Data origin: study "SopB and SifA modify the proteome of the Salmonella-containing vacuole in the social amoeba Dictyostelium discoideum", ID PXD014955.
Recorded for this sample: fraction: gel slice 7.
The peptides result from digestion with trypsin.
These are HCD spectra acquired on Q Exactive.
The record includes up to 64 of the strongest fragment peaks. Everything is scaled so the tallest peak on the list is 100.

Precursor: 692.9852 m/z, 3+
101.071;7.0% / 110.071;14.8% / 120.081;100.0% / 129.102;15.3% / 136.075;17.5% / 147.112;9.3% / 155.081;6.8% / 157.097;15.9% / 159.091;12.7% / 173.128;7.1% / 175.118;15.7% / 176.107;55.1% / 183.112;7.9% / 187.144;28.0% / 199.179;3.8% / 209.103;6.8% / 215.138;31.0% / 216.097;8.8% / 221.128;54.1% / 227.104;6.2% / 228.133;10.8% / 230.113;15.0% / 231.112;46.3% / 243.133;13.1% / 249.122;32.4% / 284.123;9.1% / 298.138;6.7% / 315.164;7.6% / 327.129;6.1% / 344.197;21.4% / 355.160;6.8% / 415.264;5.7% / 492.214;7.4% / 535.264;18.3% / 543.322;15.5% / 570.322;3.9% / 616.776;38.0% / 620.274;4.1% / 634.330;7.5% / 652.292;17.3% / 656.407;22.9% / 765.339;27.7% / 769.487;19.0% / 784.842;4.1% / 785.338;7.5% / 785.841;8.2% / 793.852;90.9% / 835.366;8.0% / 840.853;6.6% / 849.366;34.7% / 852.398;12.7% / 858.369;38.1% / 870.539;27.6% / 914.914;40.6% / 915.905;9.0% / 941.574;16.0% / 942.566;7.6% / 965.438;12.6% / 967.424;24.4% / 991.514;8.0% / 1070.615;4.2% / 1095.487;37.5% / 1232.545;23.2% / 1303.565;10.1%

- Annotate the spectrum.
  y1	175.118
y4	535.264
y5	634.330
y6	852.398
y7	967.424
y8	1095.487
y9	1232.545
y9²⁺	616.776
y10²⁺	652.292
y12²⁺	765.339
y13²⁺	793.852
y14²⁺	858.369
y15²⁺	914.914
y16²⁺	965.438
b2	249.122
y6-NH3	835.366
y13-H2O²⁺	784.842
y13-NH3²⁺	785.338
y14-H2O²⁺	849.366
b2-H2O	231.112
b3-H2O	344.197
a2	221.128
internal GP	155.081
internal TL-CO	187.144
internal AH	209.103
internal TL	215.138
internal PE	227.104
internal LE	243.133
internal EGP	284.123
internal PEA	298.138
internal GPEA	355.160
immonium Q	101.071
immonium H	110.071
immonium F	120.081
immonium W	159.091
y13-NH3²⁺ 13C	785.841

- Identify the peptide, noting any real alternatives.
  FTLEGPEAHQDW[Dioxidation]VSC[Carbamidomethyl]IR (prob. 0.90)

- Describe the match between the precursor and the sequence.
  m/z (calc) = 692.9863; error = -1.6 ppm.

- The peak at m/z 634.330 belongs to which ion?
  mz=634.330; ion=y5; description=the last 5 residues (VSCIR), charge 1+